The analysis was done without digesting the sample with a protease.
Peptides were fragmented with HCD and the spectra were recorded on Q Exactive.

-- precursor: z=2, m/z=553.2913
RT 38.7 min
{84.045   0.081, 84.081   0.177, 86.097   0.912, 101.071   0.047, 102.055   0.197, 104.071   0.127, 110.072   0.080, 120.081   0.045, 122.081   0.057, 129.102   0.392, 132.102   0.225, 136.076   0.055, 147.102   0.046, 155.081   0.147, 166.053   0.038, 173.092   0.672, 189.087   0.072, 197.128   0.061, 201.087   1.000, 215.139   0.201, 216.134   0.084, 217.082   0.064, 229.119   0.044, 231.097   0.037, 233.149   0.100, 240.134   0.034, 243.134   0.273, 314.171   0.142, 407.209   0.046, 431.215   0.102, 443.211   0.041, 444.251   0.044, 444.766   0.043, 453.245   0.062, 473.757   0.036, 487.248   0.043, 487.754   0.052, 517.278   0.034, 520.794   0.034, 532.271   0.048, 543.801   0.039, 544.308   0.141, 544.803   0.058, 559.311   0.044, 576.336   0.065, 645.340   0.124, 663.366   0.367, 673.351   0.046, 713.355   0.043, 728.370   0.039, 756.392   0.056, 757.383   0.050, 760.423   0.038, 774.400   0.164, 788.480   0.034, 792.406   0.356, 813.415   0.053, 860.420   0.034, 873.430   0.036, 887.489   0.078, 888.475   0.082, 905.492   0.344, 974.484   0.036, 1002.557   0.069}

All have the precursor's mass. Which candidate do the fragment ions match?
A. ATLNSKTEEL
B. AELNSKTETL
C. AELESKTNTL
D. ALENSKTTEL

Answer: C
In terms of matched b and y ions, the counts are 4 for A, 9 for B, 12 for C and 4 for D.

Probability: 0.99
Marked peaks:
- 84.045: imm(E-H2O)
- 84.081: imm(K-NH3)
- 86.097: imm(L/I)
- 102.055: imm(E)
- 132.102: y1
- 173.092: a2
- 189.087: internal ES-CO
- 201.087: b2
- 215.139: y2-H2O
- 216.134: internal SK
- 217.082: internal ES
- 233.149: y2
- 243.134: internal EL
- 314.171: b3
- 431.215: y4-NH3
- 443.211: b4
- 453.245: y8^2
- 559.311: y5-NH3
- 576.336: y5
- 663.366: y6
- 774.400: y7-H2O
- 792.406: y7
- 873.430: b8
- 887.489: y8-H2O
- 905.492: y8
- 974.484: b9